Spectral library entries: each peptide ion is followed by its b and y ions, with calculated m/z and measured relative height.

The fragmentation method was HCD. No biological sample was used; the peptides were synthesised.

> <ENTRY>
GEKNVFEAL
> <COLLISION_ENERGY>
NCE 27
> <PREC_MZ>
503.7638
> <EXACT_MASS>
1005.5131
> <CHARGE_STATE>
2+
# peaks
132.102 | 100 [y1]
187.071 | 8 [b2]
203.139 | 87 [y2]
315.166 | 6 [b3]
332.182 | 6 [y3]
338.177 | 5 [b6 2+]
402.698 | 15 [b7 2+]
429.209 | 10 [b4]
438.217 | 5 [b8 2+]
479.250 | 5 [y4]
528.278 | 36 [b5]
675.346 | 29 [b6]
804.389 | 62 [b7]
820.456 | 11 [y7]
875.426 | 39 [b8]
$$$$

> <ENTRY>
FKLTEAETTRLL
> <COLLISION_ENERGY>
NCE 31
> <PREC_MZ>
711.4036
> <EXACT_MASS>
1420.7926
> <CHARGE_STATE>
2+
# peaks
276.171 | 58 [b2]
389.255 | 29 [b3]
401.287 | 4 [y3]
490.302 | 6 [b4]
502.335 | 6 [y4]
573.822 | 1 [y10 2+]
589.314 | 10 [b10 2+]
603.382 | 13 [y5]
619.345 | 6 [b5]
637.869 | 30 [y11 2+]
645.856 | 8 [b11 2+]
690.382 | 4 [b6]
732.425 | 19 [y6]
803.462 | 38 [y7]
819.425 | 2 [b7]
932.505 | 35 [y8]
1033.552 | 82 [y9]
1146.636 | 100 [y10]
1177.621 | 2 [b10]
$$$$

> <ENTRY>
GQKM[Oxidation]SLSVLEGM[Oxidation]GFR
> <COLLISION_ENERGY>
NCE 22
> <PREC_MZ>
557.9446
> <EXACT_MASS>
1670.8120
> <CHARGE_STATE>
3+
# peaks
175.119 | 7 [y1]
186.087 | 7 [b2]
292.136 | 4 [y5 2+]
356.658 | 8 [y6 2+]
374.687 | 4 [b7 2+]
379.209 | 10 [y3]
413.200 | 48 [y7 2+]
424.221 | 20 [b8 2+]
462.734 | 8 [y8 2+]
480.763 | 21 [b9 2+]
506.250 | 6 [y9 2+]
526.244 | 9 [y4]
545.284 | 24 [b10 2+]
548.250 | 1 [b5]
573.795 | 2 [b11 2+]
583.266 | 88 [y5]
647.312 | 2 [b12 2+]
661.334 | 10 [b6]
712.308 | 100 [y6]
743.873 | 6 [y13 2+]
748.366 | 13 [b7]
749.357 | 4 [b14 2+]
825.392 | 56 [y7]
847.434 | 39 [b8]
924.461 | 6 [y8]
960.518 | 9 [b9]
1011.493 | 11 [y9]
$$$$

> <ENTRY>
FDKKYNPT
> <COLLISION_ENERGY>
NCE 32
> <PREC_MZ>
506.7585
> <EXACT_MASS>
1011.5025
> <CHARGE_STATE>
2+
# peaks
120.066 | 2 [y1]
217.118 | 100 [y2]
263.103 | 11 [b2]
331.161 | 4 [y3]
375.711 | 11 [y6 2+]
391.198 | 4 [b3]
398.703 | 2 [b6 2+]
433.224 | 13 [y7 2+]
447.229 | 9 [b7 2+]
519.293 | 6 [b4]
622.320 | 10 [y5]
682.356 | 15 [b5]
750.414 | 21 [y6]
796.399 | 29 [b6]
865.441 | 13 [y7]
$$$$

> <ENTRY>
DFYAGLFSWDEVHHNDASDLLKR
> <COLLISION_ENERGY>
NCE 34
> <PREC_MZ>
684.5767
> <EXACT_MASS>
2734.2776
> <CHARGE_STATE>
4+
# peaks
175.119 | 40 [y1]
263.103 | 76 [b2]
265.195 | 2 [y4 2+]
303.214 | 7 [y2]
366.224 | 2 [y6 2+]
401.743 | 2 [y7 2+]
416.298 | 8 [y3]
426.166 | 28 [b3]
497.203 | 5 [b4]
516.278 | 3 [y9 2+]
529.382 | 35 [y4]
550.273 | 2 [y14 3+]
554.225 | 6 [b5]
584.807 | 27 [y10 2+]
612.299 | 9 [y15 3+]
641.310 | 11 [y16 3+]
653.337 | 53 [y11 2+]
690.333 | 18 [y17 3+]
702.871 | 20 [y12 2+]
731.441 | 15 [y6]
736.308 | 2 [b19 3+]
747.035 | 3 [y19 3+]
767.392 | 23 [y13 2+]
770.714 | 2 [y20 3+]
802.478 | 37 [y7]
824.906 | 58 [y14 2+]
917.505 | 15 [y8]
917.945 | 55 [y15 2+]
961.461 | 100 [y16 2+]
1031.548 | 36 [y9]
1034.995 | 50 [y17 2+]
1091.537 | 6 [y18 2+]
1120.048 | 10 [y19 2+]
1155.567 | 3 [y20 2+]
1168.607 | 39 [y10]
1305.666 | 21 [y11]
1404.734 | 4 [y12]
1533.777 | 2 [y13]
$$$$

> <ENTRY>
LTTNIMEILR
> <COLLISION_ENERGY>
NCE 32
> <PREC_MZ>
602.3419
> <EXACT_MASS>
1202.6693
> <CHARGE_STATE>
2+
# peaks
175.119 | 19 [y1]
215.139 | 22 [b2]
288.203 | 9 [y2]
401.287 | 14 [y3]
430.230 | 7 [b4]
530.330 | 29 [y4]
543.314 | 5 [b5]
661.370 | 100 [y5]
774.454 | 36 [y6]
888.497 | 47 [y7]
989.545 | 78 [y8]
1090.593 | 28 [y9]
$$$$

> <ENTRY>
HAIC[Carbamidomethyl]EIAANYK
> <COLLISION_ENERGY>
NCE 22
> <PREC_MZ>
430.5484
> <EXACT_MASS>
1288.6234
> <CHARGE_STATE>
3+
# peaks
147.113 | 10 [y1]
209.103 | 3 [b2]
241.613 | 2 [b4 2+]
283.650 | 5 [y5 2+]
306.134 | 14 [b5 2+]
310.176 | 5 [y2]
322.187 | 8 [b3]
340.192 | 2 [y6 2+]
362.676 | 5 [b6 2+]
398.195 | 2 [b7 2+]
424.219 | 17 [y3]
482.218 | 23 [b4]
495.256 | 29 [y4]
566.293 | 100 [y5]
611.261 | 85 [b5]
679.377 | 12 [y6]
724.345 | 11 [b6]
808.420 | 2 [y7]
$$$$

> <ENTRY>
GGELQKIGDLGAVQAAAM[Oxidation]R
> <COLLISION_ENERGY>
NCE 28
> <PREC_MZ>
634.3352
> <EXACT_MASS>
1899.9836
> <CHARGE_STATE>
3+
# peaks
115.050 | 4 [b2]
175.119 | 7 [y1]
232.618 | 3 [y4 2+]
244.093 | 13 [b3]
322.154 | 6 [y2]
332.166 | 15 [y6 2+]
357.177 | 12 [b4]
381.700 | 14 [y7 2+]
393.191 | 18 [y3]
449.735 | 1 [b9 2+]
464.229 | 46 [y4]
485.235 | 8 [b5]
502.271 | 2 [y10 2+]
506.277 | 3 [b10 2+]
534.788 | 13 [b11 2+]
535.266 | 81 [y5]
570.306 | 23 [b12 2+]
613.330 | 6 [b6]
619.841 | 6 [b13 2+]
663.324 | 100 [y6]
683.870 | 2 [b14 2+]
708.885 | 7 [y14 2+]
719.388 | 9 [b15 2+]
726.414 | 11 [b7]
762.393 | 25 [y7]
772.914 | 6 [y15 2+]
783.436 | 8 [b8]
829.456 | 4 [y16 2+]
833.430 | 5 [y8]
890.451 | 15 [y9]
893.978 | 1 [y17 2+]
898.463 | 17 [b9]
1011.547 | 11 [b10]
1068.568 | 11 [b11]
1139.605 | 43 [b12]
1238.674 | 13 [b13]
$$$$

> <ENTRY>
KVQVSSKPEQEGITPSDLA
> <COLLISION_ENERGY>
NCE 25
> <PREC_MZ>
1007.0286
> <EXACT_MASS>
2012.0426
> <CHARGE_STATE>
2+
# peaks
356.229 | 4 [b3]
455.298 | 8 [b4]
502.251 | 100 [y5]
542.330 | 4 [b5]
603.298 | 42 [y6]
629.362 | 4 [b6]
705.883 | 8 [b13 2+]
756.407 | 25 [b14 2+]
757.457 | 33 [b7]
773.404 | 4 [y8]
848.449 | 8 [b16 2+]
905.963 | 62 [b17 2+]
962.505 | 67 [b18 2+]
983.552 | 8 [b9]
1111.611 | 4 [b10]
1240.653 | 8 [b11]
1256.600 | 17 [y12]
1410.759 | 17 [b13]
1511.806 | 17 [b14]
$$$$